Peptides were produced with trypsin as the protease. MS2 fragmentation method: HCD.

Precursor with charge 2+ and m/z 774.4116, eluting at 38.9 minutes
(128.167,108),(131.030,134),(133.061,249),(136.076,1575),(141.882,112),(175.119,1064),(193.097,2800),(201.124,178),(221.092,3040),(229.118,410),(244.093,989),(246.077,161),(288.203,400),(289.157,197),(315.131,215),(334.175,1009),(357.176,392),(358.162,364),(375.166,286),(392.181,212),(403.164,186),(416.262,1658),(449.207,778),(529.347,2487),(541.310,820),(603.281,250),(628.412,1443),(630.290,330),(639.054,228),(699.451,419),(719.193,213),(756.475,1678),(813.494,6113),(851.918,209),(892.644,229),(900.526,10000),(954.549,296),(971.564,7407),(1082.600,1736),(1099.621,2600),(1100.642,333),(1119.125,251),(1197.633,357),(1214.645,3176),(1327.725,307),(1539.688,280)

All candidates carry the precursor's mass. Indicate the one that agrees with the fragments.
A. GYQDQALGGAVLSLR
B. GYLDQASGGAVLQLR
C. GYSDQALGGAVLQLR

Which one? B, GYLDQASGGAVLQLR. b and y ions matched in the spectrum: 4 for A, 16 for B and 10 for C.

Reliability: near certain
Marked peaks: immonium Y 136.076 | y1 175.119 | a2 193.097 | internal-LD-CO 201.124 | b2 221.092 | internal-LD 229.118 | internal-DQ 244.093 | y2 288.203 | internal-DQA 315.131 | b3 334.175 | internal-LDQ 357.176 | internal-YLD 392.181 | y3 416.262 | b4 449.207 | y4 529.347 | y11-H2O^2 541.310 | y5 628.412 | b6-H2O 630.290 | y6 699.451 | y7 756.475 | y8 813.494 | y9 900.526 | y10 971.564 | y11-NH3 1082.600 | y11 1099.621 | y12-NH3 1197.633 | y12 1214.645 | y13 1327.725